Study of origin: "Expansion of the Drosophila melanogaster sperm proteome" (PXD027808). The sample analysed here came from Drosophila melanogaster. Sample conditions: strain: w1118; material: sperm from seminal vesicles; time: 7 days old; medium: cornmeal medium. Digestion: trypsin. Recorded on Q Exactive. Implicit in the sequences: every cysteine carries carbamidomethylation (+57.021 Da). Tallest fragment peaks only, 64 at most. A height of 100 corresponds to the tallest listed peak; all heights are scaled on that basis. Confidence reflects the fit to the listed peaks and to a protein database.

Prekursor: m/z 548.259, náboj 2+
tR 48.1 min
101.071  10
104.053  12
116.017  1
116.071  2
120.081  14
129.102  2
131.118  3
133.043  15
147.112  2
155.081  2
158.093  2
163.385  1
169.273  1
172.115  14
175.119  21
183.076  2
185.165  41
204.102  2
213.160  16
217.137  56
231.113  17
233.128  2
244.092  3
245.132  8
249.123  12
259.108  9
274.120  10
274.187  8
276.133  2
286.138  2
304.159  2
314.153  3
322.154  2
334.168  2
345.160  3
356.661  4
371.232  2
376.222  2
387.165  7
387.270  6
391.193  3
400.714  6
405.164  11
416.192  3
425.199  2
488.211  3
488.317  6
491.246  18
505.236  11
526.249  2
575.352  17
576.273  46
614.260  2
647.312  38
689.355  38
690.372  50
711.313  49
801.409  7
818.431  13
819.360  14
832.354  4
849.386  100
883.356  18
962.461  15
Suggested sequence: VLGDPYEM[Oxidation]R
Estimated probability: 95%
Mods: oxidation on M8 | Chemical formula: C47H74N12O16S | Share of listed intensity explained: 28% | Bonds covered: 5 of 8 | Species: Drosophila melanogaster | Measured neutral mass: 1094.503 Da | Order taken from the database: V1-L2, G3-D4, Y6-E7
Annotated peaks:
m/z 104.053: imm(M)
m/z 158.093: y1-NH3+
m/z 175.119: y1+
m/z 185.165: a2+
m/z 213.160: b2+
m/z 286.138: LGD internal
m/z 322.154: y2+
m/z 405.164: y6-NH3++
m/z 614.260: y4+
m/z 647.312: y5-CH4SO+
m/z 711.313: y5+
m/z 819.360: y7-CH4SO+
m/z 883.356: y7+
Likely co-fragmented peptide: MLCLANSER (2+), giving b2+ 245.132, y2+ 304.159, y3+ 391.193, y4+ 505.236, y5+ 576.273, y6+ 689.355, y7+ 849.386